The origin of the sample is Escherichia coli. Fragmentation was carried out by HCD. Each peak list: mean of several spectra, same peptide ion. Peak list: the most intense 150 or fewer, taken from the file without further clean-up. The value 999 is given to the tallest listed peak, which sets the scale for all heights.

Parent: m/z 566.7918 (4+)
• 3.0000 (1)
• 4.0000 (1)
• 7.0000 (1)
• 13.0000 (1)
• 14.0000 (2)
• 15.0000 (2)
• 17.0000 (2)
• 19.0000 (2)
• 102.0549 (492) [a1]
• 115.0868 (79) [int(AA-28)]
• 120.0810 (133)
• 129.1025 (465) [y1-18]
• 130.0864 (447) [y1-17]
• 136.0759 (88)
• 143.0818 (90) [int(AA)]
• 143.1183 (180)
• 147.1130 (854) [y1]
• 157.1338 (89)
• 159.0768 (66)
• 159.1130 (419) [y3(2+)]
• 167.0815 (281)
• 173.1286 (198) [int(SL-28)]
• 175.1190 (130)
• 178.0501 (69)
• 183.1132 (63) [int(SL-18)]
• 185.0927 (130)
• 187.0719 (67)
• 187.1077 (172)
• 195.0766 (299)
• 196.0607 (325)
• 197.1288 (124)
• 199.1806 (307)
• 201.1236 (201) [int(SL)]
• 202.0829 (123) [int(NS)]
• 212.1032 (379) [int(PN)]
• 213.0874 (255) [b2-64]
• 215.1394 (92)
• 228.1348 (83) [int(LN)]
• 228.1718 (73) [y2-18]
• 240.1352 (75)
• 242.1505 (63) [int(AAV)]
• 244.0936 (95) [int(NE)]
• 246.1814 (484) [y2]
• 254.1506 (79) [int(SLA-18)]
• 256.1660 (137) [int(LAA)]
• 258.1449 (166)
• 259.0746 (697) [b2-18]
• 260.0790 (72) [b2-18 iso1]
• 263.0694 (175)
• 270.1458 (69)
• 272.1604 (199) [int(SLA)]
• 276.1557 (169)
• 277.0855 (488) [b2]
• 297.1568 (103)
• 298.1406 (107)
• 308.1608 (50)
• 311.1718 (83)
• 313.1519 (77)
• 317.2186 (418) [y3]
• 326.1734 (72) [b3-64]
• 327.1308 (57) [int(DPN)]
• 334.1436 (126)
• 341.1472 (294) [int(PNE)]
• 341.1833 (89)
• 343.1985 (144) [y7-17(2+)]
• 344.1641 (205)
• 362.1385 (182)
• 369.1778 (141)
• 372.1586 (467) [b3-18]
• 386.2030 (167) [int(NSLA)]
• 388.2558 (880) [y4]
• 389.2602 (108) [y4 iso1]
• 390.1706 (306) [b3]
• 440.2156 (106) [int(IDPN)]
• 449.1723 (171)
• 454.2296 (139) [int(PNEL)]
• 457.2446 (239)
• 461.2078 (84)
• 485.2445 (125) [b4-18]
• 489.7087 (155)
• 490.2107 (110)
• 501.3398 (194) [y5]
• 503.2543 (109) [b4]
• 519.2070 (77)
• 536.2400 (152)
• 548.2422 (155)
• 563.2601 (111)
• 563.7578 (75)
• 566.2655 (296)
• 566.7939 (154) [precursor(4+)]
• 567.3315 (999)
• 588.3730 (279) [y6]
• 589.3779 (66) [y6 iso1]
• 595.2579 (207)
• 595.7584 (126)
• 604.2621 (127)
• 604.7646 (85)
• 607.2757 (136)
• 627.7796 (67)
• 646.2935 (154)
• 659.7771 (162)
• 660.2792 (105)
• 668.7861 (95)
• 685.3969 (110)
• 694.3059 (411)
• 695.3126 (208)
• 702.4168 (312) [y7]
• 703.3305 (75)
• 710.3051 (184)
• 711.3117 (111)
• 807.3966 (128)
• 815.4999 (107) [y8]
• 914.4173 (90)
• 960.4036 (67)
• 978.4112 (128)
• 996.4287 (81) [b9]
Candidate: EM[Oxidation]LIADGIDPNELLNSLAAVK and a sodium ion in place of a proton (+21.982 Da), position not fixed by the fragments
Reliability: 99%
Protein's organism: Escherichia coli